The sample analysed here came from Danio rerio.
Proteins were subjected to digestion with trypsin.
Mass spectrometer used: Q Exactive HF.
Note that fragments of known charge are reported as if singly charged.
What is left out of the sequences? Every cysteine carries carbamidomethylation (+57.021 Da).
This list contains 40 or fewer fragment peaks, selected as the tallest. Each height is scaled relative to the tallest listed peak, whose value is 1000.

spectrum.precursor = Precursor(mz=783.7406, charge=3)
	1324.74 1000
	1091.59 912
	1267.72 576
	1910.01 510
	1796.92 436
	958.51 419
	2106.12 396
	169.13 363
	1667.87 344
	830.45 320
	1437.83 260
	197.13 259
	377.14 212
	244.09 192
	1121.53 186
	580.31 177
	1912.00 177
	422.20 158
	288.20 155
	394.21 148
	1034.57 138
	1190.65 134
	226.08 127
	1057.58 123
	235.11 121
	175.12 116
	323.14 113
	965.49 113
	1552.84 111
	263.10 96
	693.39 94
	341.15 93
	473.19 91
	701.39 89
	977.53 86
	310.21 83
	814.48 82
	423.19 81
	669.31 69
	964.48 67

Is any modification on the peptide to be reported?
No reportable modification.

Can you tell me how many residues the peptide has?
It has 20 residues.

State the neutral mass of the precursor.
Computed: 2348.200 Da. Method: (m/z − 1.00728) × 3.

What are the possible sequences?
ENPVLEDDIGPLVQHIYELR - 99%

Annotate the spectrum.
mz,ion
175.12,y1
288.20,y2
580.31,y4
693.39,y5
830.45,y6
958.51,y7
1057.58,y8
1267.72,y10
1324.74,y11
1437.83,y12
1552.84,y13
1667.87,y14
1796.92,y15
1910.01,y16
2106.12,y18
244.09,b2
341.15,b3
226.08,b2-H2O
323.14,b3-H2O
422.20,b4-H2O
423.19,b4-NH3
169.13,int. PV-CO
197.13,int. PV
310.21,int. PVL
473.19,int. LEDD
669.31,int. PVLEDD

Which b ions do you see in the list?
b2 and b3.

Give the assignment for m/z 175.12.
That peak, m/z 175.12, is y1: the last residue (R), charge 1+.

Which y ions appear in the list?
y1, y2, y4, y5, y6, y7, y8, y10, y11, y12, y13, y14, y15, y16 and y18.

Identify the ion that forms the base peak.
That peak, m/z 1324.74, is y11: the last 11 residues (GPLVQHIYELR), charge 1+.